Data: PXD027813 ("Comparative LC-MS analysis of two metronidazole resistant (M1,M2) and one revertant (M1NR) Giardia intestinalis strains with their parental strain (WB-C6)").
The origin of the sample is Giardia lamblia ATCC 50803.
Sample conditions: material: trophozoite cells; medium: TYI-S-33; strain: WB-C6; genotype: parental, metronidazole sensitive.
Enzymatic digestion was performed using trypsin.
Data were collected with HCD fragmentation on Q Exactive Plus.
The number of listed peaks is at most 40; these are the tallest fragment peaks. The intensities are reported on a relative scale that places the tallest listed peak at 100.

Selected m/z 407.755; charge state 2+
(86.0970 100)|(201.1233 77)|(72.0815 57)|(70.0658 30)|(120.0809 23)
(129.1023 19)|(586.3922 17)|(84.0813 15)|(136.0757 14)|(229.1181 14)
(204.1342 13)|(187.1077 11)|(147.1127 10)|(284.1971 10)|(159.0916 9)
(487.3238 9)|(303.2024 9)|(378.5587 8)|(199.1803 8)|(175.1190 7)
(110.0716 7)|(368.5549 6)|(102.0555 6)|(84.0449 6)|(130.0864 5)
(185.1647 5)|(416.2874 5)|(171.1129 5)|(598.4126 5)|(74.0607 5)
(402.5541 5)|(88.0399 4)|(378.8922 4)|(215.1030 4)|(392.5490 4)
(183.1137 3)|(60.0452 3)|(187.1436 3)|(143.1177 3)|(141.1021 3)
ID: DIVALVGK (prob. 0.99)
Mods: none; Elemental formula: C37H67N9O11; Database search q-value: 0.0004; Protein: Axoneme-associated protein GASP-180 (GL50803_0013475, A0A644F9I4); Residues: 1040-1047; Protein's organism: Giardia intestinalis
Assignments: 147.1127 y1, 204.1342 y2, 303.2024 y3, 416.2874 y4, 487.3238 y5, 586.3922 y6, 229.1181 b2, 129.1023 y1-H2O, 130.0864 y1-NH3, 187.1077 y2-NH3, 88.0399 a1, 201.1233 a2, 143.1177 int(VA-CO), 171.1129 int(VA), 284.1971 int(IVA), 72.0815 immonium V, 84.0813 immonium K-NH3, 86.0970 immonium L/I